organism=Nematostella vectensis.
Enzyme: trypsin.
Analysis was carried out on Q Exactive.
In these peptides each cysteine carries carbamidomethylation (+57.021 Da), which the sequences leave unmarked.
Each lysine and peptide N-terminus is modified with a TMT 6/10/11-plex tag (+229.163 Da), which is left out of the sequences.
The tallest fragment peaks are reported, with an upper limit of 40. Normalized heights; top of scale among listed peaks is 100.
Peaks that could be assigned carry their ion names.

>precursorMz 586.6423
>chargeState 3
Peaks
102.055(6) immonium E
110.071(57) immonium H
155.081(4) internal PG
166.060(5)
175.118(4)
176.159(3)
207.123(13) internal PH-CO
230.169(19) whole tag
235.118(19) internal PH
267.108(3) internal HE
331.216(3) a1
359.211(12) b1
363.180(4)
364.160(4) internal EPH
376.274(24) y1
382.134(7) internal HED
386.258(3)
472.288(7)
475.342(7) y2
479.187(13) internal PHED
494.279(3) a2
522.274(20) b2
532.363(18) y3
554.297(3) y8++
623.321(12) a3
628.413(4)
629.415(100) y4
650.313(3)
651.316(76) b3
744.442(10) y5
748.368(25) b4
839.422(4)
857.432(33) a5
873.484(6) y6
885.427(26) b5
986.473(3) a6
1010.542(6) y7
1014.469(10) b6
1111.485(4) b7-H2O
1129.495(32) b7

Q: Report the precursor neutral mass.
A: (m/z − 1.00728) × 3 = 1756.905 Da.

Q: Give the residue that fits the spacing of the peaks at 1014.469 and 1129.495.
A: A gap of 115.026 fits aspartate (D), residue mass 115.027.

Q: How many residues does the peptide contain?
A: It contains 11 residues.

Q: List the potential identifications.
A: EYEPHEDPGVK (99%)

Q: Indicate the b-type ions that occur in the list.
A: b1, b2, b3, b4, b5, b6 and b7.

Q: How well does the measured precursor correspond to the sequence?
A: From the calculated m/z, 586.6419, an error of +0.7 ppm follows.